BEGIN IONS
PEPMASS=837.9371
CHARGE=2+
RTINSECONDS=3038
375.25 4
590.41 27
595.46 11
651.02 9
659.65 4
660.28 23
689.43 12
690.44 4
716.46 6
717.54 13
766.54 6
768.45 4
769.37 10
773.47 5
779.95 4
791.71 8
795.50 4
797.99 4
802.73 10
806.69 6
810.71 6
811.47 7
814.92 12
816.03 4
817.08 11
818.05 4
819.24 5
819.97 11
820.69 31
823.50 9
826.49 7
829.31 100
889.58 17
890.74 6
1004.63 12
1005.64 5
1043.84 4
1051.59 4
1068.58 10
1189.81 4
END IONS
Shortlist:
#1 QLDEK[Carbamidomethyl]DSLVSQLSR (leaning, 80%)
Fragment assignments:
y3 375.25
y5 590.41
y10(2+) 595.46
b11(2+) or y11-H2O(2+) 651.02
y11(2+) 660.28
y6 689.43
y6+i 690.44
y12(2+) 717.54
b6-H2O 768.45
b6-NH3 769.37
y7 802.73
p-H2O(2+) 829.31
y8 889.58
y8+i 890.74
y9 1004.63
y9+i 1005.64
b9-NH3 1068.58
y10 1189.81

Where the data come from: This one is from Mus musculus. Proteomic study of mouse soleus muscle under altered gravity (spaceflight, hypergravity and hindlimb unloading) to find gravity-responsive proteins linked to muscle and bone loss. Muscles from male C57BL/6J mice were analysed against matched controls, and soluble and insoluble protein fractions appear to have been measured separately. Sample details: strain: C57BL/6J; material: soleus muscle; treatment: hindlimb unloading. Proteolysis: trypsin. The data come from LTQ Orbitrap Elite. The fragment scans are low resolution (about ±0.5 m/z).